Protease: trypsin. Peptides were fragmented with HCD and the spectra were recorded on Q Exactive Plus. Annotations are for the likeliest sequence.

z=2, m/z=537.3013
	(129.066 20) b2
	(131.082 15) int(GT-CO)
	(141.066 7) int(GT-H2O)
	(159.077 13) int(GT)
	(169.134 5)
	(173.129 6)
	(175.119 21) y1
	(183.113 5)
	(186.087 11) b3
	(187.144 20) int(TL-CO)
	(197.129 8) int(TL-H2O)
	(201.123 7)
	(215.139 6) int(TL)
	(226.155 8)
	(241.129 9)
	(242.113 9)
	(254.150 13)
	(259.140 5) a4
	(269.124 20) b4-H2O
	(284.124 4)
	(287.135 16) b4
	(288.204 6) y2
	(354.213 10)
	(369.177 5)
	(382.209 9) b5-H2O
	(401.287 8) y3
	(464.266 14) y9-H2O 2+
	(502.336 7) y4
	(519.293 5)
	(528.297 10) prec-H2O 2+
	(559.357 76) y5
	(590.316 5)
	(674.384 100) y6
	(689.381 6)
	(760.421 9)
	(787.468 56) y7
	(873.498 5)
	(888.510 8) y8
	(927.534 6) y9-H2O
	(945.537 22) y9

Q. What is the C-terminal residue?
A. Arginine [R].

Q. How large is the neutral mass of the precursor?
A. 1072.588 Da. Working: subtract the proton mass 1.00728 from the m/z, then multiply by 2.

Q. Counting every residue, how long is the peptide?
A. Length: 11 residues.

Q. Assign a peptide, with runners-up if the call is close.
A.
1) GAGTLDGTLIR | 99%